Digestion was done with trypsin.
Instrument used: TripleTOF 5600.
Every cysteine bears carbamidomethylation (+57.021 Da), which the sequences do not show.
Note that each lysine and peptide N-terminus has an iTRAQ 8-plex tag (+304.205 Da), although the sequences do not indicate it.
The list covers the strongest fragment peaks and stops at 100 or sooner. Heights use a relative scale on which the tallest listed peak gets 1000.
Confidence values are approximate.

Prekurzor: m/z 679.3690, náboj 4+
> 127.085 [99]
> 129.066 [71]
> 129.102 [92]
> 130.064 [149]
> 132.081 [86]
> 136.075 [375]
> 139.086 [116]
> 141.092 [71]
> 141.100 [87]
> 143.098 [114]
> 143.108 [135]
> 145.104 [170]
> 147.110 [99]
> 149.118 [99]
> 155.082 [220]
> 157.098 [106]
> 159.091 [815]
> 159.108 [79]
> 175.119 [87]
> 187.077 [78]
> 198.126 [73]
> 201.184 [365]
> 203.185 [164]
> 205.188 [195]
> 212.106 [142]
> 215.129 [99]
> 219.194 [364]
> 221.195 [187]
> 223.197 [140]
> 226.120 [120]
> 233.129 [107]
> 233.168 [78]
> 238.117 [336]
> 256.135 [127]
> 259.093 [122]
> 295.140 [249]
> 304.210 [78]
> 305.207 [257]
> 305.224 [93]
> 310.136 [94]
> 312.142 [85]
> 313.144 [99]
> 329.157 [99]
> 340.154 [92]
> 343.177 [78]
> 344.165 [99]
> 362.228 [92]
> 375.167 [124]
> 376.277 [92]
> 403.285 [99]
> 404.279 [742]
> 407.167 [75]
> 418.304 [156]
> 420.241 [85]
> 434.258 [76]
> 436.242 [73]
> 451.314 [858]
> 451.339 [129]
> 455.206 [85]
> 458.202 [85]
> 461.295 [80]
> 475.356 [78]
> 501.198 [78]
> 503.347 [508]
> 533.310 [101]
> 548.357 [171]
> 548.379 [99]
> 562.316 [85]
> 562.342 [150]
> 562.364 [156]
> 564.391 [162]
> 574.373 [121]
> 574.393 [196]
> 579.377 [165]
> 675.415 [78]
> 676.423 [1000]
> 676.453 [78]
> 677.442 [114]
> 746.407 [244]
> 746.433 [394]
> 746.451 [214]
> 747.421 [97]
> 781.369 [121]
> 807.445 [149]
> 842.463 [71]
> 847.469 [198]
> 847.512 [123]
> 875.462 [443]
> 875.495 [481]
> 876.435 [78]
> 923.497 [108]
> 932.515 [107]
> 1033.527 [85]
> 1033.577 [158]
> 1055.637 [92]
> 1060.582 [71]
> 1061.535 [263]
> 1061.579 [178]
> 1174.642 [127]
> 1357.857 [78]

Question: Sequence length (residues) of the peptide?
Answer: 19 amino acid residues.

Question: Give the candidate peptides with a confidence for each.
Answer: {"VVAGDEWLFEGPGTYIPQK": "99%"}

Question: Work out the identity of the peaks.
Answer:
451.314 → y1 +K
579.377 → y2 +Q
676.423 → y3 +P
404.279 → b1 +V
503.347 → b2 +V
574.393 → b3 +A
746.433 → b5 +GD
875.462 → b6 +E
1174.642 → b8 +WL
562.342 → y2-NH3
1033.527 → y15-H2O++
475.356 → a2
136.075 → immonium Y
159.091 → immonium W

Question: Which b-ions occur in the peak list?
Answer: b1, b2, b3, b5, b6 and b8.

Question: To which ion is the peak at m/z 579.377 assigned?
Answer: Peak m/z 579.377 -> y2: the last 2 residues (QK), charge 1+.

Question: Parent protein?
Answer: Major vault protein (MVP, A0ABI7ZBV4), residues 137 to 155 (other genes whose proteins hold it: 1).

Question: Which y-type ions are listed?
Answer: y1, y2 and y3.